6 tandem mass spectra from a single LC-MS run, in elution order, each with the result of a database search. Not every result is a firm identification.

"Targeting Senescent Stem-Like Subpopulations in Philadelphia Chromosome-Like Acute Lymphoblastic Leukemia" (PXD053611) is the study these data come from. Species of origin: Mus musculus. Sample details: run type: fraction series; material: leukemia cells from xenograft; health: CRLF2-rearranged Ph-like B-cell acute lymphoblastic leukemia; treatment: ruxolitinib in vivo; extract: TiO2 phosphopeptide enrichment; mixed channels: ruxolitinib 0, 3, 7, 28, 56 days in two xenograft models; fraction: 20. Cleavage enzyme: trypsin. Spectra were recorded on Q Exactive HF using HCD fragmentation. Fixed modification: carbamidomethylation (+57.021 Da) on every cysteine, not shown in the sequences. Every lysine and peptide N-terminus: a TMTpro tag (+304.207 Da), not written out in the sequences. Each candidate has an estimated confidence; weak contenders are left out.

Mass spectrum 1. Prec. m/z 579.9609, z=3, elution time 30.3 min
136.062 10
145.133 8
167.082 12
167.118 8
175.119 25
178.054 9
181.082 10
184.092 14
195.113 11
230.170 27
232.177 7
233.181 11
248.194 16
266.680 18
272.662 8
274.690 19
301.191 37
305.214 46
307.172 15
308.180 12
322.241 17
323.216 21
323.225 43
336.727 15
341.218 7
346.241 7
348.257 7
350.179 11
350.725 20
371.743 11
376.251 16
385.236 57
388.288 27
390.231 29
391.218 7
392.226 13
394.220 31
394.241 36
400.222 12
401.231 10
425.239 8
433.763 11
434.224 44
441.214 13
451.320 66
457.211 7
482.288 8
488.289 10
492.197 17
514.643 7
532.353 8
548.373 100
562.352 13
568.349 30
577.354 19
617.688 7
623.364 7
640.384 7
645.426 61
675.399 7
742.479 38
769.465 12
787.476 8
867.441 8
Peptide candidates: unidentified

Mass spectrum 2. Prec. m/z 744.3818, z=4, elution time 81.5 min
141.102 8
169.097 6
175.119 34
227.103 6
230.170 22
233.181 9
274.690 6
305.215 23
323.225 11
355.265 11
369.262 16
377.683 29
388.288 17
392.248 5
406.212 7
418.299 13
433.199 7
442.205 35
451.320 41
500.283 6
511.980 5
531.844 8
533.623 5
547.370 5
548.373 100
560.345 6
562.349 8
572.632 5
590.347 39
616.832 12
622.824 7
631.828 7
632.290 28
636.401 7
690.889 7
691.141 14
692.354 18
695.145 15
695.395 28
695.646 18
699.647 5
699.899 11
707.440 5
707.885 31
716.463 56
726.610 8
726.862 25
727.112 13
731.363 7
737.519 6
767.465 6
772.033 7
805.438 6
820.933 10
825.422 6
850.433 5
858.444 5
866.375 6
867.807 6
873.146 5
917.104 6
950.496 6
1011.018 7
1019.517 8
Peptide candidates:
* KPIDSLRDS(ph)RS(ph)LSYSPVER at M+1: very low
* KPIDS(ph)LRDSRS(ph)LSYSPVER at M+1: very low
* KPIDSLRDS(ph)RSLSYS(ph)PVER at M+1: very low
* KPIDS(ph)LRDS(ph)RSLSYSPVER at M+1: very low
The fragments leave the site open.
Fragment matches (first sequence): 175.119 y1, 305.215 cleaved tag, 369.262 b1++, 1019.517 y9-H3PO4, 531.844 b4++, 950.496 y8, 825.422 b15+++, 737.519 b1, 500.283 y4, 767.465 b8++, 511.980 b8+++

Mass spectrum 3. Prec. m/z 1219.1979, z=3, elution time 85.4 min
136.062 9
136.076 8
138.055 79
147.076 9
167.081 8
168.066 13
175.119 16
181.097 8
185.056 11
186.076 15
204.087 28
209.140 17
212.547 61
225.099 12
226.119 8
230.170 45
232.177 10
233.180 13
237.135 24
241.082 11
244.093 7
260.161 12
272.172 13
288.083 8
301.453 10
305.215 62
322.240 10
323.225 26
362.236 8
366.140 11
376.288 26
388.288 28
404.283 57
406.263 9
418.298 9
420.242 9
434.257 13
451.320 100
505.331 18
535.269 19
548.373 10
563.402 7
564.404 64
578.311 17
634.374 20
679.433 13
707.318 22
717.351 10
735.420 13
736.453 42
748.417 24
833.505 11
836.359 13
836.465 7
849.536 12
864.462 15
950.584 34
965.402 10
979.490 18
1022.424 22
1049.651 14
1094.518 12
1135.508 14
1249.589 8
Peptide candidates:
* VTETEDDS(ph)DSDSDDDEDDVHVTIGDIK at M+1: low
* VTETEDDSDS(ph)DSDDDEDDVHVTIGDIK at M+1: very low
* VTETEDDSDSDS(ph)DDDEDDVHVTIGDIK at M+1: very low
The fragments leave the site open.
Organism: Mus musculus
Fragment matches (first sequence): 451.320 y1, 564.404 y2, 305.215 cleaved tag, 404.283 b1, 736.453 y4, 950.584 y6, 376.288 a1, 634.374 b3, 505.331 b2, 979.490 b6, 864.462 b5, 1049.651 y7, 679.433 y3, 735.420 b4, 1094.518 b7, 849.536 y5, 836.465 a5

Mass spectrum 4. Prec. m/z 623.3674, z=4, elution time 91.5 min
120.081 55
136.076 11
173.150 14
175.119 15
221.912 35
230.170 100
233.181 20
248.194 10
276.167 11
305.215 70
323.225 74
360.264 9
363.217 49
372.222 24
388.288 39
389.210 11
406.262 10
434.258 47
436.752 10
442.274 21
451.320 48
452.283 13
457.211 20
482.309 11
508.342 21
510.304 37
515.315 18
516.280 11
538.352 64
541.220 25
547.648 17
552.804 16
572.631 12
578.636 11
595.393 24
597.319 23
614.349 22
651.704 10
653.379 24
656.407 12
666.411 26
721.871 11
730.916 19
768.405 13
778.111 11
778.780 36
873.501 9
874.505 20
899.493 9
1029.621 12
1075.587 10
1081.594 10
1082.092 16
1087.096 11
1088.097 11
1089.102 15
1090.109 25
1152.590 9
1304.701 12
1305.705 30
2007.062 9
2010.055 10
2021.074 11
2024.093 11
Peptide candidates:
* EYKPYKDDSK at M+1: high
Elemental formula: C89[13C]28H185N17[15N]8O32 | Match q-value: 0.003 | Organism: Mus musculus
Fragment matches: 305.215 cleaved tag, 538.352 y2, 451.320 y1, 434.258 b1, 653.379 y3, 597.319 b2, 730.916 y7++, 515.315 b3++, 768.405 y4, 1029.621 b3, 136.076 immonium Y, 406.262 a1

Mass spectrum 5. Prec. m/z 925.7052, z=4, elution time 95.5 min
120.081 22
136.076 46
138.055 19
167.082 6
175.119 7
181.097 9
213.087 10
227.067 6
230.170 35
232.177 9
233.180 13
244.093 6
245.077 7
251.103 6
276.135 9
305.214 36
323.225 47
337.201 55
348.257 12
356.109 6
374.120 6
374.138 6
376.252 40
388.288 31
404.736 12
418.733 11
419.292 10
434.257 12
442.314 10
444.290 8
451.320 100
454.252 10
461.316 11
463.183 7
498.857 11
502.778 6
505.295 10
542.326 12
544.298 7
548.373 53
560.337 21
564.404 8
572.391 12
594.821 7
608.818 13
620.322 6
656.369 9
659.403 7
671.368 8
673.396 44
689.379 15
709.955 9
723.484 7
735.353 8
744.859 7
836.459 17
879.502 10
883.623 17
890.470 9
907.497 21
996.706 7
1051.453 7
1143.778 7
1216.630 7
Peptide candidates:
* RPDYAPM(ox)ESS(ph)DEEDEEFQFIKK at M+1: low
* RPDYAPM(ox)ES(ph)SDEEDEEFQFIKK at M+1: low
The fragments leave the site open.
Organism: Mus musculus
Fragment matches (first sequence): 451.320 y1, 337.201 b3++, 136.076 immonium Y, 673.396 b3, 305.214 cleaved tag, 120.081 immonium F, 907.497 b5, 883.623 y2, 836.459 b4, 572.391 y4++, 498.857 y3++, 461.316 b1, 418.733 b4++, 213.087 int(PD), 879.502 a5, 454.252 b5++, 442.314 y2++, 276.135 int(FQ), 890.470 b5-NH3, 709.955 y6++, 656.369 b3-NH3, 1143.778 y4, 1216.630 b8-CH4SO, 996.706 y3, 245.077 int(DE), 502.778 b6++, 374.120 int(DEE), 374.138 int(PM(ox)E), 356.109 int(DEE-H2O), 227.067 int(DE-H2O)

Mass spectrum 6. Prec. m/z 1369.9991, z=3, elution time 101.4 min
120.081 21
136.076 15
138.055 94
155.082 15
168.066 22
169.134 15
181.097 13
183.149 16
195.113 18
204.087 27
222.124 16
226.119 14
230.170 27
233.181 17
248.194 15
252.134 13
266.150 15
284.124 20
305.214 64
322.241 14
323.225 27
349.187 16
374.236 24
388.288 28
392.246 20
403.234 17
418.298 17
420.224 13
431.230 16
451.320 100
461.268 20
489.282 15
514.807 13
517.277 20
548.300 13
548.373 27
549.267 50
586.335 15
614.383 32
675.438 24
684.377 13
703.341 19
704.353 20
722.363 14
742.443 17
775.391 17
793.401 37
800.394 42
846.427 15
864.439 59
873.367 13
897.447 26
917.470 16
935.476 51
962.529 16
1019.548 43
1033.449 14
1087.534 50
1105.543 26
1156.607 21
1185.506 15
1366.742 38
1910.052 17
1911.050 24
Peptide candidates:
* SS(ph)SSSAAAST(ph)PPPGPPAPADPLGYLPLHGGYQYK at M+1: very low
* SSS(ph)SSAAAST(ph)PPPGPPAPADPLGYLPLHGGYQYK at M+1: very low
* SSSS(ph)SAAAST(ph)PPPGPPAPADPLGYLPLHGGYQYK at M+1: very low
* S(ph)SSSSAAAST(ph)PPPGPPAPADPLGYLPLHGGYQYK at M+1: very low
The fragments leave the site open.
Fragment matches (first sequence): 451.320 y1, 305.214 cleaved tag, 864.439 b7-H3PO4, 935.476 b8-H3PO4, 549.267 int(PPAPAD), 1019.548 y6, 1366.742 y9, 793.401 b6-H3PO4, 614.383 y2, 1911.050 y14 iso1, 1156.607 y7, 284.124 int(PAD), 392.246 b1, 517.277 int(PPGPPA), 461.268 b2-H3PO4, 1910.052 y14, 742.443 y3, 349.187 int(PPPG), 431.230 int(PLGY), 962.529 y5, 266.150 int(PPA), 136.076 immonium Y, 722.363 b5-H3PO4, 1033.449 b8, 252.134 int(PPG), 420.224 int(PGPPA), 548.300 b3-H3PO4, 873.367 b6-H2O